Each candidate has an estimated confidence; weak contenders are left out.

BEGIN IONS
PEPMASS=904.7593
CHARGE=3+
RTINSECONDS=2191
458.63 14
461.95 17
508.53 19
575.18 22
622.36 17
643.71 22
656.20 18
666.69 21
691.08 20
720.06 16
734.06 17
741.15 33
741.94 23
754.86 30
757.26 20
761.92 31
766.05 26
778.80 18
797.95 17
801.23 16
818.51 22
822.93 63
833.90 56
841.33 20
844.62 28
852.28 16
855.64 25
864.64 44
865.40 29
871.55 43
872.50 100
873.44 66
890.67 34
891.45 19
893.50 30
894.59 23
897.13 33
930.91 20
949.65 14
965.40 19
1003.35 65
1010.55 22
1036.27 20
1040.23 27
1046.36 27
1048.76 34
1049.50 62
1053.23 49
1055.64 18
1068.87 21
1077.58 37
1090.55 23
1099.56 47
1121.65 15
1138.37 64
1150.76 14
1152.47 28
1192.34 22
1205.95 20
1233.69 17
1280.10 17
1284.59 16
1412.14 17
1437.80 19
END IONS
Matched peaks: none made
Best candidate: unknown
Precursor neutral mass: 2711.256 Da

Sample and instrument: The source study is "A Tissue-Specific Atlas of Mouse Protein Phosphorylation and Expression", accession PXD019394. Sample source (organism): Mus musculus. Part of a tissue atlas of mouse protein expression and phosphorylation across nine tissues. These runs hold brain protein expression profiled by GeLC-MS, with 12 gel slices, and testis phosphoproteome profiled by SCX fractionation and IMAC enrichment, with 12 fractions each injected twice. Sample details: run type: fraction series; material: testis; extract: phosphopeptides, SCX-IMAC enrichment; fraction: 6. Proteins were subjected to digestion with trypsin. Acquisition details: instrument LTQ Orbitrap, fragmentation CID. Fragments were measured at unit resolution, so match them within 0.5 m/z.